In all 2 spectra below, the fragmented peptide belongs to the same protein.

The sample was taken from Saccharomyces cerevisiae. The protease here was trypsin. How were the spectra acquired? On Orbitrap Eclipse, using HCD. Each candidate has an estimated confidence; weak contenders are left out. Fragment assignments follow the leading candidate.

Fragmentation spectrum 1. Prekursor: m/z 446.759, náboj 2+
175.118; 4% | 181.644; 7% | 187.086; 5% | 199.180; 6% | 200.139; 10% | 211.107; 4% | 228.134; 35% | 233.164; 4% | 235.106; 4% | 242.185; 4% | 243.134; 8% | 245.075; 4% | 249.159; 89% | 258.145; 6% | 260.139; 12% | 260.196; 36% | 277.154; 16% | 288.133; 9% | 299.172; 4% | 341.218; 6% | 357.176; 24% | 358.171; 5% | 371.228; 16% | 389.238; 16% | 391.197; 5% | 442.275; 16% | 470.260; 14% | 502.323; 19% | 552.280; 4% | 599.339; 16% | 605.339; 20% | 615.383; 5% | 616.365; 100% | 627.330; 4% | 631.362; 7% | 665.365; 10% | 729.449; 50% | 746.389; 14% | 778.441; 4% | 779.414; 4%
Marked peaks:
616.365 y_5
249.159 a_2
729.449 y_6
260.196 y_2
228.134 int. LN
357.176 int. NLE
502.323 y_4
277.154 b_2
599.339 y_5-NH3
371.228 y_3-H2O
389.238 y_3
470.260 int. LNLE
200.139 int. LN-CO
243.134 int. LE
341.218 int. LNL
391.197 b_3
242.185 y_2-H2O
Proposed peptide: YLNLELK - 99%

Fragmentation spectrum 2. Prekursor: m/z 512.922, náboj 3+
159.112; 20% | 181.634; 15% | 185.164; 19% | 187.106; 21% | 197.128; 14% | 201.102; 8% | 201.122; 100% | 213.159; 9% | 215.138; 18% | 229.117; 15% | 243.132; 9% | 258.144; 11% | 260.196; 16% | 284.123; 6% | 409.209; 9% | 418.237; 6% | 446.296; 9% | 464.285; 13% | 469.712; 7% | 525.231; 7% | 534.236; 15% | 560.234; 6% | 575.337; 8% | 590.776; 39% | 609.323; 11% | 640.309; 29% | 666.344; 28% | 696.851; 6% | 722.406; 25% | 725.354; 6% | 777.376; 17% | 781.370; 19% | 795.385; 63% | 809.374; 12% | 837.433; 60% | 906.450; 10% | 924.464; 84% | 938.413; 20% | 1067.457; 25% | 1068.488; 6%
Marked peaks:
590.776 y_9++
640.309 y_10++
1067.457 y_8
938.413 y_7
534.236 y_8++
809.374 y_6
258.144 b_3
469.712 y_7++
525.231 y_8-H2O++
725.354 y_12++
696.851 y_11++
418.237 y_3
Proposed peptide: SGIVIEEFEDRDK - 99%
Probable second peptide in the scan: VSDFESVLK, charge 2, m/z 512.27; its peaks: b_2 187.106, y_2 260.196, y_4 446.296, y_5 575.337, y_6 722.406, y_7 837.433, y_8 924.464

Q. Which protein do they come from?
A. Ergosterol biosynthesis protein 29 (ERG29, P40207).

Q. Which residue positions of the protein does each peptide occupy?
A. YLNLELK (7-13), SGIVIEEFEDRDK (99-111).

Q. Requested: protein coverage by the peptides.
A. Out of 237 residues, 20; that is 8%.